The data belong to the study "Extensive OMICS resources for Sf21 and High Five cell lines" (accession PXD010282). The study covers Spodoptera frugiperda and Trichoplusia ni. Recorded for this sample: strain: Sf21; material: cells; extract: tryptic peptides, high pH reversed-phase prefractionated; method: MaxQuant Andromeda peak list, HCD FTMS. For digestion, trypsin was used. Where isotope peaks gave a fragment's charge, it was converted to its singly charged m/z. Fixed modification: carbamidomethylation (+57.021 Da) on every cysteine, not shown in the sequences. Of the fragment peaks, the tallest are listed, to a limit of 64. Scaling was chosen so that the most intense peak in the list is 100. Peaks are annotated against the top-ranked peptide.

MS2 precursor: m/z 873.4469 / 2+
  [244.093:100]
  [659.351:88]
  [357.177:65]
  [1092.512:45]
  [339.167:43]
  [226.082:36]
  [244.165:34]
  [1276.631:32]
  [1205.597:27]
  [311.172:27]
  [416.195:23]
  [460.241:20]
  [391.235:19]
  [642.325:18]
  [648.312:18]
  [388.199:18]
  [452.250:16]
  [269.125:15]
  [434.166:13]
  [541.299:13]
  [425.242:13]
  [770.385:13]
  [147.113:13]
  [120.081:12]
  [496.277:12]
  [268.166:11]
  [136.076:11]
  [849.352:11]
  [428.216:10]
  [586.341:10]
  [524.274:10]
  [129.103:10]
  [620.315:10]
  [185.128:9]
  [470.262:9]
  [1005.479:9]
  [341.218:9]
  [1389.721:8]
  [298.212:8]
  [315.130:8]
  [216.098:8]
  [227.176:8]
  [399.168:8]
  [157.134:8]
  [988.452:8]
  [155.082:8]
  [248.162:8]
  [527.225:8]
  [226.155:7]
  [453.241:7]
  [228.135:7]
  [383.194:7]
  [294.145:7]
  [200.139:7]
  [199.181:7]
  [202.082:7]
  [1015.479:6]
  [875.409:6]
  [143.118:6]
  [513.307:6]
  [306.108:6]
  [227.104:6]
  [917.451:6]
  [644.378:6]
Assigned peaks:
y1 +K: 147.113
y2 +P: 244.165
y3 +F: 391.235
y6 +PGN: 659.351
y8 +W(+31.99)Q: 1005.479
y9 +S: 1092.512
y10 +I: 1205.597
y11 +A: 1276.631
y12 +L: 1389.721
b2 +EN: 244.093
b3 +L: 357.177
b4 +L: 470.262
b5 +A: 541.299
y1-H2O: 129.103
y2-H2O: 226.155
y6-NH3: 642.325
y7-NH3: 770.385
y8-NH3: 988.452
b2-H2O: 226.082
b3-H2O: 339.167
b4-H2O: 452.250
b5-NH3: 524.274
a2: 216.098
a5: 513.307
internal PG: 155.082
internal LA-CO: 157.134
internal LA: 185.128
internal LL-CO: 199.181
internal NL-CO: 200.139
internal LL: 227.176
internal NL: 228.135
internal PGN: 269.125
internal LLA: 298.212
internal SW(+31.99): 306.108
internal NLL: 341.218
internal PGNF: 416.195
internal SW(+31.99)Q: 434.166
immonium F: 120.081
Peptide: ENLLAISW(+31.99)QPGNFPK, 0.90
Modified residues: dioxidation on W8
Chemical formula: C80H120N20O24
Precursor error: +0.5 ppm
Matched intensity: 74%
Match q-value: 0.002
Order not fixed by the main ion series: E1-N2, W8-Q9, P10-N12